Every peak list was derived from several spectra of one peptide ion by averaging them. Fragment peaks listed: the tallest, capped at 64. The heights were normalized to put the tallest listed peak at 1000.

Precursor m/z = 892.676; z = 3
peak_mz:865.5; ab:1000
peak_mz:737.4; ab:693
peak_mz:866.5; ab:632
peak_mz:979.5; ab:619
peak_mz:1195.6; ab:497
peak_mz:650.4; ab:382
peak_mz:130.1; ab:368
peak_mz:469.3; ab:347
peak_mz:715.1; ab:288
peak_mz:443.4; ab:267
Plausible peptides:
* DGEDDFM(+15.99)HEM(+15.99)AGDGTGNESTMEIR 35%
* DGEDDFMHEM(+15.99)AGDGTGNESTM(+15.99)EIR 10%
* DGEDDFM(+15.99)HEMAGDGTGNESTM(+15.99)EIR 10%
These differ only in where the modification sits.
Peak labels (best match): y7 865.5, y8 979.5, y7 iso1 866.5

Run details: Sample organism: Zea mays. Fragmentation mode: HCD. MS2 resolution: low (0.5 m/z tolerance).